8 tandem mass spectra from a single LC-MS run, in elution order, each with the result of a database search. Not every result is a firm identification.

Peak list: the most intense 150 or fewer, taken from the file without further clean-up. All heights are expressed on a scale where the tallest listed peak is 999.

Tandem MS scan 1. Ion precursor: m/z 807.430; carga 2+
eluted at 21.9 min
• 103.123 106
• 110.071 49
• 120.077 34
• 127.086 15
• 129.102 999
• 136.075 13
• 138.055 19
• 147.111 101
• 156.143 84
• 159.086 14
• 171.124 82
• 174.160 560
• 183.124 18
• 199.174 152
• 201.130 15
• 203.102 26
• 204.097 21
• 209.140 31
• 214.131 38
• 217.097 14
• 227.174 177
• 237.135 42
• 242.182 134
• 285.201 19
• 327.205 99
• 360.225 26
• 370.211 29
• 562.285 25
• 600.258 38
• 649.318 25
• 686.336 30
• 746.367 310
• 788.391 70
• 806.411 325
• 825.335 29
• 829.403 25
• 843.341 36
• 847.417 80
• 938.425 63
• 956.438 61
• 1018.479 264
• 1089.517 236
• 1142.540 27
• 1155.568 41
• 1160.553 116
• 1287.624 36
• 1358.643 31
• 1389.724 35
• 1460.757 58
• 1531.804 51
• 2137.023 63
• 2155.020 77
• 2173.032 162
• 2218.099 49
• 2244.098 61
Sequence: LLLNAAGNTPSSDNVK
P(correct): 99%
Other possibilities: nothing close
Annotation:
m/z 147.11: y1
m/z 360.23: y3
m/z 562.29: y5
m/z 649.32: y6
m/z 746.37: y7
m/z 847.42: y8
m/z 1018.48: y10
m/z 1089.52: y11
m/z 1160.55: y12
m/z 227.17: b2
m/z 129.10: y1-H2O
m/z 829.40: y8-H2O
m/z 1142.54: y12-H2O
m/z 370.21: internal LNAA
m/z 600.26: internal PSSDNV

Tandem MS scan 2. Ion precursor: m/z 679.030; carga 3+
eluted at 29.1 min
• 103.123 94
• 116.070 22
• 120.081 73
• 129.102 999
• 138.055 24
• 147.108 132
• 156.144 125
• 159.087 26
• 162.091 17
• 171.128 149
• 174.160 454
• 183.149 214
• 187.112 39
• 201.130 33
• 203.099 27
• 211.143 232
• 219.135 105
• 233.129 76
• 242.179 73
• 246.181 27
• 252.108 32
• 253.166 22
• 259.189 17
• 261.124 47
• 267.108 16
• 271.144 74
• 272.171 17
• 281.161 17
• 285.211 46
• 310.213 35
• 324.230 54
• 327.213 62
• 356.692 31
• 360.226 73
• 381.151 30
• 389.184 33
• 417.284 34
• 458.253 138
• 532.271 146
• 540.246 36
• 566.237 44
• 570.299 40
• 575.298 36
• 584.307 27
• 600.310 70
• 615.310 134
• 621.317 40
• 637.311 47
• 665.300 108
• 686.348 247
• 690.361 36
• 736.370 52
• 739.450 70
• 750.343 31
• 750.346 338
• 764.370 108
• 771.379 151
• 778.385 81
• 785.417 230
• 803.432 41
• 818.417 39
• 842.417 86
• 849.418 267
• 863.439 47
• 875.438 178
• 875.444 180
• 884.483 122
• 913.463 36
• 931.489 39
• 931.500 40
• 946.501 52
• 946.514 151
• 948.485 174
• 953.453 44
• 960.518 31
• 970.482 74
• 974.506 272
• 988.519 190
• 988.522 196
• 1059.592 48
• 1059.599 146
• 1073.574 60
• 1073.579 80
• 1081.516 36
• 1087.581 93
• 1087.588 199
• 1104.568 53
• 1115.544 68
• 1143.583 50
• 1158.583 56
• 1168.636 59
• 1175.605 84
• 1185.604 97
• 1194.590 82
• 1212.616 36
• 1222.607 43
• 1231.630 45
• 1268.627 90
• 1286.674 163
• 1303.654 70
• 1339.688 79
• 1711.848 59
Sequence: LPLVGGHEGAGVVVAM(+15.99)GDNVK
P(correct): 90%
Other possibilities: nothing close
Annotation:
m/z 246.18: y2
m/z 360.23: y3
m/z 532.27: y5
m/z 750.35: y7
m/z 849.42: y8
m/z 948.49: y9
m/z 1104.57: y11
m/z 1175.61: y12
m/z 778.39: y16++
m/z 1711.85: y18
m/z 211.14: b2
m/z 324.23: b3
m/z 803.43: b8
m/z 931.50: b10
m/z 988.52: b11
m/z 1087.59: b12
m/z 129.10: y1-H2O
m/z 615.31: y6-CH4SO
m/z 686.35: y7-CH4SO
m/z 884.48: y9-CH4SO
m/z 1158.58: y12-NH3
m/z 785.42: b8-H2O
m/z 1168.64: b13-H2O
m/z 183.15: a2
m/z 1059.60: a12
m/z 252.11: internal GGH
m/z 310.21: internal PLV
m/z 381.15: internal GGHE

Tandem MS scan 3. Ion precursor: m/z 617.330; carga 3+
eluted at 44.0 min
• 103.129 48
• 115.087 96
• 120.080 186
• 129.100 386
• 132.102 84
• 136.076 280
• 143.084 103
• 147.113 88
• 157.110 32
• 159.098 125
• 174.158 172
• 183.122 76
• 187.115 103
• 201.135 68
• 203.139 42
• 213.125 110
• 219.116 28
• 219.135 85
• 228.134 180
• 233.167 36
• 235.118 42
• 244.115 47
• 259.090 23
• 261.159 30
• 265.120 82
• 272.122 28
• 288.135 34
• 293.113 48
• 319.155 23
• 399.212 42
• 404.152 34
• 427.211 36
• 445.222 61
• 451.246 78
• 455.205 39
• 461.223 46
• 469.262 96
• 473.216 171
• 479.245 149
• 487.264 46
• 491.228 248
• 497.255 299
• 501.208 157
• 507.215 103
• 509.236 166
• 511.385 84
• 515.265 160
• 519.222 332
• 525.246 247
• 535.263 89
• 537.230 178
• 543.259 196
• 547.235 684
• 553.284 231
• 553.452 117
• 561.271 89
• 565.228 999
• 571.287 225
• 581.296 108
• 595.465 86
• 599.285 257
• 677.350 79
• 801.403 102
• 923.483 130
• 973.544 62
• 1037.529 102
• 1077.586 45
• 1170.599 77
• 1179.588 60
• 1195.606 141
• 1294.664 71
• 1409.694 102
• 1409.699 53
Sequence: GAVVIDVGTNFVEDASKK isolated at M+1
P(correct): 90%
Other possibilities: nothing close
Annotation:
m/z 147.11: y1
m/z 677.35: y6
m/z 923.48: y8
m/z 1037.53: y9
m/z 1195.61: y11
m/z 1294.66: y12
m/z 1409.69: y13
m/z 228.13: b3
m/z 561.27: y10-NH3++
m/z 120.08: Imm-F

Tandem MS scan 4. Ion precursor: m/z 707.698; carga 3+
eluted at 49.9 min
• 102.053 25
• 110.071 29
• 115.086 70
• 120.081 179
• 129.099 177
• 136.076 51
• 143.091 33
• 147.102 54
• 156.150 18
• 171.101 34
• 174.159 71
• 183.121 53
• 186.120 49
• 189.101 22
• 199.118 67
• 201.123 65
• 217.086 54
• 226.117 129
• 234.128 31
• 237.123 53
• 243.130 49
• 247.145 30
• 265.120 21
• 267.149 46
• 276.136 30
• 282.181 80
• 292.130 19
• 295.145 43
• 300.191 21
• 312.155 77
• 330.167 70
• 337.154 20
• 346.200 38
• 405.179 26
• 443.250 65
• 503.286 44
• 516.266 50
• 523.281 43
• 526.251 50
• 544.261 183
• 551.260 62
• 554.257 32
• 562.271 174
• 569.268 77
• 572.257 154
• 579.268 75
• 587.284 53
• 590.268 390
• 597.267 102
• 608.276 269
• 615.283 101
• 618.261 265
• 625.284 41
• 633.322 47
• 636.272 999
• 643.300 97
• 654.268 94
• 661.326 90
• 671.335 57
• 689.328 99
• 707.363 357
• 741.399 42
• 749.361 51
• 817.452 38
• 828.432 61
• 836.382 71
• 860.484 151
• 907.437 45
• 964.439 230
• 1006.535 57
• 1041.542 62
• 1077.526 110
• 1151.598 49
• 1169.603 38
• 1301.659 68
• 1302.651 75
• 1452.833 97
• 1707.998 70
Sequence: VTVIEFQPQIGASMDGEVAK isolated at M+2
P(correct): 90%
Other possibilities: nothing close
Annotation:
m/z 503.29: y5
m/z 749.36: y7
m/z 836.38: y8
m/z 907.44: y9
m/z 964.44: y10
m/z 1077.53: y11
m/z 1302.65: y13
m/z 201.12: b2
m/z 300.19: b3
m/z 817.45: b7
m/z 643.30: y13-NH3++
m/z 282.18: b3-H2O
m/z 120.08: Imm-F

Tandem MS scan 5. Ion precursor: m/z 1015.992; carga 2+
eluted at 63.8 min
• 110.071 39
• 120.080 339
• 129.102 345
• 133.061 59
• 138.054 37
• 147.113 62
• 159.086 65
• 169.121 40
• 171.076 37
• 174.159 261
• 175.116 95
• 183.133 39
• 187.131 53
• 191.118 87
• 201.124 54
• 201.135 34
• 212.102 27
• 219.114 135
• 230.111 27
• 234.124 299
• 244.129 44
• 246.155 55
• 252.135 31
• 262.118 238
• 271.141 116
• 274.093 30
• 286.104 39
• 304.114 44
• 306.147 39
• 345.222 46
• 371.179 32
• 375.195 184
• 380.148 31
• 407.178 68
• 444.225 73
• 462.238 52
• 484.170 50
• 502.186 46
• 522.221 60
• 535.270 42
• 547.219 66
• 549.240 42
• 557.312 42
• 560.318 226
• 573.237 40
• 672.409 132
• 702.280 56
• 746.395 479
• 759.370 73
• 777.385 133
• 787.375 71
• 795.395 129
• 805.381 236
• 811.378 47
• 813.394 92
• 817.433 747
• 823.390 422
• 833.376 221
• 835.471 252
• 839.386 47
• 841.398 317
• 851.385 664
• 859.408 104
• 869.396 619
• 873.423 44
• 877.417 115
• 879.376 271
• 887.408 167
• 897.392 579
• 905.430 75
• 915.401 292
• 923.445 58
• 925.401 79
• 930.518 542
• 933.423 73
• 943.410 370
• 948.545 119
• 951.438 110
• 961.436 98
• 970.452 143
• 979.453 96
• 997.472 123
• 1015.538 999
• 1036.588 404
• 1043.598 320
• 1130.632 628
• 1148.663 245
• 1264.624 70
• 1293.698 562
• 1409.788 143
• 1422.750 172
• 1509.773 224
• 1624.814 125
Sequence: FASTDSEYSLLAWTNVAR
P(correct): 99%
Other possibilities: nothing close
Annotation:
m/z 175.12: y1
m/z 246.16: y2
m/z 345.22: y3
m/z 560.32: y5
m/z 746.40: y6
m/z 817.43: y7
m/z 930.52: y8
m/z 1043.60: y9
m/z 1130.63: y10
m/z 1293.70: y11
m/z 1422.75: y12
m/z 1509.77: y13
m/z 1624.81: y14
m/z 219.11: b2
m/z 306.15: b3
m/z 522.22: b5
m/z 557.31: y10-NH3++
m/z 191.12: a2
m/z 286.10: internal STD-H2O
m/z 304.11: internal STD
m/z 380.15: internal SEY
m/z 120.08: Imm-F

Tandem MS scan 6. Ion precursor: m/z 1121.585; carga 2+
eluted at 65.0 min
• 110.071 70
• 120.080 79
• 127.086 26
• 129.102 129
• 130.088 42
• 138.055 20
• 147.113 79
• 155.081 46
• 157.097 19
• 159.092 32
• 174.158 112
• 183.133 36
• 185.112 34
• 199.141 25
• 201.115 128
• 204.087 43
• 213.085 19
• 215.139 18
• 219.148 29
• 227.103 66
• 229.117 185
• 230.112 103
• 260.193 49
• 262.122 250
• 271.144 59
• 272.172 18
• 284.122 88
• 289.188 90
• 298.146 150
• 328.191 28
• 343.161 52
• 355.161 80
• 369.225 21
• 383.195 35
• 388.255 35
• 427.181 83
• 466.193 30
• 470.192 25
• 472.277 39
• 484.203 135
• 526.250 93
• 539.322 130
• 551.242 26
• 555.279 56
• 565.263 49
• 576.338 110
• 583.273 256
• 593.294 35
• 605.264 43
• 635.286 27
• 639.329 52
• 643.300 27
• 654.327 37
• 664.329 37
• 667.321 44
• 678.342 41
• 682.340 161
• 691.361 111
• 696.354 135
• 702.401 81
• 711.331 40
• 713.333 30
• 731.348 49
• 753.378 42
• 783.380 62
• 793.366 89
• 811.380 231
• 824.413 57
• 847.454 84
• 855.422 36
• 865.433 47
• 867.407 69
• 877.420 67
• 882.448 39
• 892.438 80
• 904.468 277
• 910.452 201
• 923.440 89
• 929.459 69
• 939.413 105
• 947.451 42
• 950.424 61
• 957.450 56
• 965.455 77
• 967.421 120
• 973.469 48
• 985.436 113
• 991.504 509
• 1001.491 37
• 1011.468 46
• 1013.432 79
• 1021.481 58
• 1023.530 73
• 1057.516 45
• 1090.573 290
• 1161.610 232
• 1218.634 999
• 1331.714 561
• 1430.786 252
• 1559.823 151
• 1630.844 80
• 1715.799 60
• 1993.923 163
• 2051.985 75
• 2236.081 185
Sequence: DLVGPEAEVIGAVSGGVDSTVAAK isolated at M+1
P(correct): 99%
Other possibilities: nothing close
Annotation:
m/z 147.11: y1
m/z 289.19: y3
m/z 388.26: y4
m/z 576.34: y6
m/z 691.36: y7
m/z 847.45: y9
m/z 904.47: y10
m/z 991.50: y11
m/z 1090.57: y12
m/z 1161.61: y13
m/z 1218.63: y14
m/z 1331.71: y15
m/z 1430.79: y16
m/z 1559.82: y17
m/z 1630.84: y18
m/z 229.12: b2
m/z 328.19: b3
m/z 682.34: b7
m/z 811.38: b8
m/z 910.45: b9
m/z 1023.53: b10
m/z 129.10: y1-H2O
m/z 130.09: y1-NH3
m/z 472.28: y5-NH3
m/z 593.29: b6-H2O
m/z 664.33: b7-H2O
m/z 793.37: b8-H2O
m/z 892.44: b9-H2O
m/z 127.09: internal GP-CO
m/z 155.08: internal GP
m/z 157.10: internal VG
m/z 227.10: internal PE
m/z 284.12: internal GPE
m/z 355.16: internal GPEA
m/z 383.20: internal VGPE
m/z 427.18: internal PEAE
m/z 526.25: internal PEAEV

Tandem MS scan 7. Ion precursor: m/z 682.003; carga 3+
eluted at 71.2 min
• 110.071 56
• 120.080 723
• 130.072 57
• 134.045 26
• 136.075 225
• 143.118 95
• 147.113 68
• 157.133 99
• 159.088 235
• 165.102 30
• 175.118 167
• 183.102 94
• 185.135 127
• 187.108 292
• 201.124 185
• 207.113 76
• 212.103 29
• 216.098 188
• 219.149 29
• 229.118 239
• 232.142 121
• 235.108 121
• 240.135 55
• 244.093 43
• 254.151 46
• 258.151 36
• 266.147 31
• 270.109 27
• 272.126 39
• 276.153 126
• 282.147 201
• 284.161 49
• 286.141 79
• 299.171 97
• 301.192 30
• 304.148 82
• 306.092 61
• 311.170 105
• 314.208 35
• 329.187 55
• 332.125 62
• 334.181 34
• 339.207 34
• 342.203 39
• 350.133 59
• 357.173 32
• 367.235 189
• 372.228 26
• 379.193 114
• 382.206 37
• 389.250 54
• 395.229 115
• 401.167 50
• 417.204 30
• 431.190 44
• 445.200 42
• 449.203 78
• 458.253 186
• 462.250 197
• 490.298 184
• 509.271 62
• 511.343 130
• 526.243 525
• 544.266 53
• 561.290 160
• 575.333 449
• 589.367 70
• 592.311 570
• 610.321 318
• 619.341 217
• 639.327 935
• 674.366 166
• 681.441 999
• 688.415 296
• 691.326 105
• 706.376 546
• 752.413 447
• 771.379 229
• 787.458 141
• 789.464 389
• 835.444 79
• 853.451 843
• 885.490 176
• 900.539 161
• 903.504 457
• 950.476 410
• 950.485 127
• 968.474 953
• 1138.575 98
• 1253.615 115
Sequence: VEIDSFVDGIDFSETLTR isolated at M+1
P(correct): 99%
Other possibilities: nothing close
Annotation:
m/z 175.12: y1
m/z 389.25: y3
m/z 490.30: y4
m/z 619.34: y5
m/z 706.38: y6
m/z 853.45: y7
m/z 968.47: y8
m/z 1138.58: y10
m/z 1253.62: y11
m/z 229.12: b2
m/z 342.20: b3
m/z 544.27: b5
m/z 691.33: b6
m/z 130.07: y2-NH3++
m/z 372.23: y3-NH3
m/z 835.44: y7-H2O
m/z 950.48: y8-H2O
m/z 526.24: b5-H2O
m/z 201.12: a2
m/z 314.21: a3
m/z 272.13: internal VDG
m/z 286.14: internal DGI
m/z 332.13: internal DSF-H2O
m/z 350.13: internal DSF
m/z 401.17: internal DGID
m/z 449.20: internal DSFV
m/z 120.08: Imm-F

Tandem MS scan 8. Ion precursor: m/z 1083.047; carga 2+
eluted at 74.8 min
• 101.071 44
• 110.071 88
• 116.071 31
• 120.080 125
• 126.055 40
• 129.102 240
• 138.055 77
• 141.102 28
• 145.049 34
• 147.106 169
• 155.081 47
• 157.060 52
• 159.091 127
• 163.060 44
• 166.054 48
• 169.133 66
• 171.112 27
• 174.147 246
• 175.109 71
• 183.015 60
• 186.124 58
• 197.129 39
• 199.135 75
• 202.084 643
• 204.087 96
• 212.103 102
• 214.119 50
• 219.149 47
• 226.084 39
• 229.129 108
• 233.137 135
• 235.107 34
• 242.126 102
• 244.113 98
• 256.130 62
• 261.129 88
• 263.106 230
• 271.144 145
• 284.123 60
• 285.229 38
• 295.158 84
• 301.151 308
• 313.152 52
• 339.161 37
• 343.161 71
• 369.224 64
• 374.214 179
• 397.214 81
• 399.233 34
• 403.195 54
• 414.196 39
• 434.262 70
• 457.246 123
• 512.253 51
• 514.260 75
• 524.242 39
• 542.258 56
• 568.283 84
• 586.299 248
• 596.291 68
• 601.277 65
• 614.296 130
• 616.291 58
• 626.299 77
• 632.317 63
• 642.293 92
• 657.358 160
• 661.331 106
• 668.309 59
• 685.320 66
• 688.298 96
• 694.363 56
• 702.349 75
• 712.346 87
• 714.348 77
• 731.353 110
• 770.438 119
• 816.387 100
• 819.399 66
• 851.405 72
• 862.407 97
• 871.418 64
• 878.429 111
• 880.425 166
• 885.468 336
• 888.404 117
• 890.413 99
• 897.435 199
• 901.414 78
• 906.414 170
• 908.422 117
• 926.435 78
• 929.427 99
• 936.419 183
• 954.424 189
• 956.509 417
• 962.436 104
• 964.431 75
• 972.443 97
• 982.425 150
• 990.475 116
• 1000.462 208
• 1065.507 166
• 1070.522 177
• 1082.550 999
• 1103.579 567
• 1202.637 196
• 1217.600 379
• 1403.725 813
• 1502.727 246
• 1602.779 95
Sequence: M(+15.99)LIGMVDAVFADVAQPDQAR isolated at M+2
P(correct): 25%
Other possibilities: MLIGM(+15.99)VDAVFADVAQPDQAR isolated at M+2 [10%]
Same sequence; the site is what is uncertain.
Annotation (top candidate):
m/z 586.30: y5
m/z 714.35: y6
m/z 1070.52: y10
m/z 1217.60: y11
m/z 694.36: y13++
m/z 1502.73: y14
m/z 261.13: b2
m/z 374.21: b3
m/z 661.33: b6
m/z 229.13: y2-NH3
m/z 568.28: y5-H2O
m/z 197.13: b2-CH4SO
m/z 233.14: a2
m/z 101.07: Imm-Q
m/z 120.08: Imm-F

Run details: Protease for the digest: trypsin.